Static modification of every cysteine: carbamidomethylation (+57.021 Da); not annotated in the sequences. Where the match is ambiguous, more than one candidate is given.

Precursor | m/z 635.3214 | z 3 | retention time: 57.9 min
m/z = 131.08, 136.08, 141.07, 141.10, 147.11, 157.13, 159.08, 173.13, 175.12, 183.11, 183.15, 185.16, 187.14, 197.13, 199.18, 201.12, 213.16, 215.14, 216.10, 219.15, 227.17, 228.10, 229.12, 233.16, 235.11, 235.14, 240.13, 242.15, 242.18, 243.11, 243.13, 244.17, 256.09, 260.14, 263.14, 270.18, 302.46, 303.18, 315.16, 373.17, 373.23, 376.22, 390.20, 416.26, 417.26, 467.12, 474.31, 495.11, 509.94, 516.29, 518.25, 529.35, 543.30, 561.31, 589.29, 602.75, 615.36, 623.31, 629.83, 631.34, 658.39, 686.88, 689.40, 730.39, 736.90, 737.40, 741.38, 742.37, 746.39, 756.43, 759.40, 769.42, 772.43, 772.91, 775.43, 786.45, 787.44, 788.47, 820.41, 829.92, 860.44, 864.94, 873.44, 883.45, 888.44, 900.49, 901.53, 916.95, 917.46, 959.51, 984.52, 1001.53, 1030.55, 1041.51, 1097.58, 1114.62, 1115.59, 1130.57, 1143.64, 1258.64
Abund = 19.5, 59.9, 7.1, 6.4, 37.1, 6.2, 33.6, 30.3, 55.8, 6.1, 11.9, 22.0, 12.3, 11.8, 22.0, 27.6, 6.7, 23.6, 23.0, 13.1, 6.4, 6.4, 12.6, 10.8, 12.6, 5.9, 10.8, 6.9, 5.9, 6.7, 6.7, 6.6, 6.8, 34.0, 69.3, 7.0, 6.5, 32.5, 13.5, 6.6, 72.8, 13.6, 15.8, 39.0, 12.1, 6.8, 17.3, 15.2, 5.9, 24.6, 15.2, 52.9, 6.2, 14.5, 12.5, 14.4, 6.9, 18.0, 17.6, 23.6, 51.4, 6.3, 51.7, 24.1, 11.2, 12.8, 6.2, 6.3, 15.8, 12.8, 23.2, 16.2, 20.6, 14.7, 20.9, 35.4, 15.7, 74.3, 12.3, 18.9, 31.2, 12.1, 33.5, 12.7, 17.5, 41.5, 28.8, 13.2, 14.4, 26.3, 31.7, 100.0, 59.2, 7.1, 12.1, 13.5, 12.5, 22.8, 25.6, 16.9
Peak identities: 131.08 = a2+, 141.07 = b2-H2O+, 147.11 = y1+, 159.08 = b2+, 228.10 = b3-H2O+, 373.17 = y3-NH3+, 390.20 = y3+, 518.25 = y4+, 629.83 = y10++, 631.34 = y5+, 736.90 = y12++, 737.40 = y12++ isotope, 741.38 = y6-H2O+, 742.37 = y6-NH3+, 759.40 = y6+, 772.43 = y13++, 829.92 = y14++, 864.94 = y15-NH3++, 873.44 = y15++, 888.44 = y7+, 916.95 = y16++, 1001.53 = y8+, 1130.57 = y9+, 1258.64 = y10+
Assignment: ASSDATIKELEQLQNEK (90%)
Formula: C79H134N22O32
Precursor error: -5.8 ppm
Share of listed intensity explained: 24%
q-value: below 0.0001
Organism: Nasonia vitripennis
Observed mass: 1902.942 Da
Residues the ladder does not order: T6-I7, N15-E16
Further peaks fit a co-eluting peptide: KVFVSQVITNQELIQR [z=3] - 175.12 = y1+, 303.18 = y2+, 416.26 = y3+, 474.31 = b4+, 658.39 = y5+, 689.40 = b6+, 900.49 = y7+, 1114.62 = y9+

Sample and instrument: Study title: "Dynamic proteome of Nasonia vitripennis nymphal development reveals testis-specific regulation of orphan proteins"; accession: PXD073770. Derived from Nasonia vitripennis. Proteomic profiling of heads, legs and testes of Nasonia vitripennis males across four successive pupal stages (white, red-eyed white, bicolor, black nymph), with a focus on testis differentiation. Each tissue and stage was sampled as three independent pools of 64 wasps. Cleaved with trypsin. Measured on Q Exactive HF.